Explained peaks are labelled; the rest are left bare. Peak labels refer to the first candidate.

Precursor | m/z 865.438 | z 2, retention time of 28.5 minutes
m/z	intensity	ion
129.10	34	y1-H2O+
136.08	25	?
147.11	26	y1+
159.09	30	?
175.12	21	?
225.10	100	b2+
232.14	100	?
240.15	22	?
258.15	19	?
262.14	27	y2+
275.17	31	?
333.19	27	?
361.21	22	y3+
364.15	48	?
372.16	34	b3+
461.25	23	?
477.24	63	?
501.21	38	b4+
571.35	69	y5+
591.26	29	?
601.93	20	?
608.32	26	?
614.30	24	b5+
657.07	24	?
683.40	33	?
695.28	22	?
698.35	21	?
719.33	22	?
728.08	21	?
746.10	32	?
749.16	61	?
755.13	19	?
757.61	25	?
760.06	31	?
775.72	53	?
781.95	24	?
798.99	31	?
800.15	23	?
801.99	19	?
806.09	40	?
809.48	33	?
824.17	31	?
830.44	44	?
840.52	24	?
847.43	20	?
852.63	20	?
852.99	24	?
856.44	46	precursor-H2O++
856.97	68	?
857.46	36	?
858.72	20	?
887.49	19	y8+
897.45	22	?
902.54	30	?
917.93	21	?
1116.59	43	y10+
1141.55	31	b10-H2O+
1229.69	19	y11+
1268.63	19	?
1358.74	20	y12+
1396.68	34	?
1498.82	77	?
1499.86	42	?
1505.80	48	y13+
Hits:
  SHFELTQNTTPIVDK	0.99
Elemental formula: C76H120N20O26; Theoretical neutral mass: 1728.8683 Da; Share of listed intensity explained: 28%; Cleavages seen: 9 of 14; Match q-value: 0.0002; Neutral mass: 1728.861 Da; Stretches of unproven order: S1-H2, T6-Q7, N8-T10, P11-I12

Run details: Digestion was done with trypsin. How were the spectra acquired? On LTQ Orbitrap Elite, using HCD.